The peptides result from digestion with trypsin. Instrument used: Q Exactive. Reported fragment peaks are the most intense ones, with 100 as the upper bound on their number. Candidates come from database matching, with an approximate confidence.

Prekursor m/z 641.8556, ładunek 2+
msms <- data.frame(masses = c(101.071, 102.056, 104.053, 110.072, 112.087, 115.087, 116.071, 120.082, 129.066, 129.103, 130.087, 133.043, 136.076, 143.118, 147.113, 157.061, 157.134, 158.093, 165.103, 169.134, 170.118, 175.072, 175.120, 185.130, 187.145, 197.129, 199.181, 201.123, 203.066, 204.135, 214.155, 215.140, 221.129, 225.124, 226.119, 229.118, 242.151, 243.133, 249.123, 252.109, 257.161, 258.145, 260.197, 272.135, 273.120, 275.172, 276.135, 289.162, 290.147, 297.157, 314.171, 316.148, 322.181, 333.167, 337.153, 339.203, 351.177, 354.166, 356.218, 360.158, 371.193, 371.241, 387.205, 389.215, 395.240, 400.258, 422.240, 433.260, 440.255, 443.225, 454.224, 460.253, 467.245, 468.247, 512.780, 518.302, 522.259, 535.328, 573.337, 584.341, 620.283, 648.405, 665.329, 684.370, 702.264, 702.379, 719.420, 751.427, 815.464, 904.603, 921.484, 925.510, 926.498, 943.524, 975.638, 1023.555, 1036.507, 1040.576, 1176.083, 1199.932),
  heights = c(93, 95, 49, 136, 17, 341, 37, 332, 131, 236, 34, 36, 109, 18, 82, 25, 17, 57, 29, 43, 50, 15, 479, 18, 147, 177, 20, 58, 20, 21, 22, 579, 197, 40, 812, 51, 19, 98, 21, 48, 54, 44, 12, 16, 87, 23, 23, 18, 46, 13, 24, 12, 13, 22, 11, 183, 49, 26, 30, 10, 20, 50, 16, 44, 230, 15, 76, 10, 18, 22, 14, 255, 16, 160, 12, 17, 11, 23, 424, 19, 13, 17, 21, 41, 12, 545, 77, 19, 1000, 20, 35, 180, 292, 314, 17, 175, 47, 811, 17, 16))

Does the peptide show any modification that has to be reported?
No, there is none to report.

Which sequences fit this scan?
* EIPQLEIAVDR	0.99

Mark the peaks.
101.071	immonium Q
102.056	a1
112.087	immonium R-NH3
157.134	int IA-CO
158.093	y1-NH3
175.120	y1
185.130	int IA
214.155	int QL-CO
215.140	a2
225.124	b2-H2O
226.119	int PQ
242.151	int QL
243.133	b2
272.135	y2-H2O
273.120	y2-NH3
290.147	y2
314.171	int EIA
322.181	b3-H2O
339.203	int IPQ
356.218	int LEI
371.193	int QLE
389.215	y3
443.225	y4-NH3
460.253	y4
468.247	b4
573.337	y5
684.370	y6-H2O
702.379	y6
815.464	y7
925.510	y8-H2O
926.498	y8-NH3
943.524	y8
1023.555	y9-NH3
1040.576	y9
Another precursor seems to contribute: LKDNLIDQGKEEMSDSDIIFQK (4+, m/z 642.33): y1 147.113, y2 275.172, y3 422.240, y4 535.328, b5 584.341, y5 648.405